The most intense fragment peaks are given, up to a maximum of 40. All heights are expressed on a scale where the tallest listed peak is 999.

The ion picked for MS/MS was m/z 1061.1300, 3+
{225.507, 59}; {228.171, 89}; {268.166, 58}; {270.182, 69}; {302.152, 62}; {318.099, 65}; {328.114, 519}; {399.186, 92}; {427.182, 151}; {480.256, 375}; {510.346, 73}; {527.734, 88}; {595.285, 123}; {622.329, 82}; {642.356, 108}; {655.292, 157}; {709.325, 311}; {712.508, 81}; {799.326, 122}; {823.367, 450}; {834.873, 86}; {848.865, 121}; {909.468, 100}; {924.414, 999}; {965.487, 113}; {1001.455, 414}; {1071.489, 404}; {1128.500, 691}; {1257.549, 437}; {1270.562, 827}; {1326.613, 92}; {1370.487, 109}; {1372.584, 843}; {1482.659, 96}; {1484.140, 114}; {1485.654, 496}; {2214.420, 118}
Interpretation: VKLWDEDDGPDPDDVLDEGFTNNDGTFR
Confidence: 99%
Theoretical neutral mass: 3180.3796 Da | Mass error: -3.6 ppm | Share of listed intensity explained: 85% | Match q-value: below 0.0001 | Protein's organism: Caenorhabditis elegans | Neutral mass: 3180.368 Da
Explained peaks: 228.17: b2 | 328.11: int DPD | 427.18: int PDDV | 480.26: y4 | 527.73: y9-NH3^2 | 595.29: y5 | 642.36: b5 | 655.29: int PDDVLD | 709.33: y6 | 799.33: b14^2 | 823.37: y7 | 848.87: b15^2 | 924.41: y8 | 1001.46: b8 | 1071.49: y9 | 1128.50: y10 | 1257.55: y11 | 1270.56: b11 | 1372.58: y12 | 1482.66: b13 | 1485.65: y13

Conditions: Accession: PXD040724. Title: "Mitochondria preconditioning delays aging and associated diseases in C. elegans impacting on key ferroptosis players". Biological source: Caenorhabditis elegans. Recorded for this sample: material: whole worms; extract: tryptic digest of worm lysate. The protease used was trypsin. Which instrument? Q Exactive.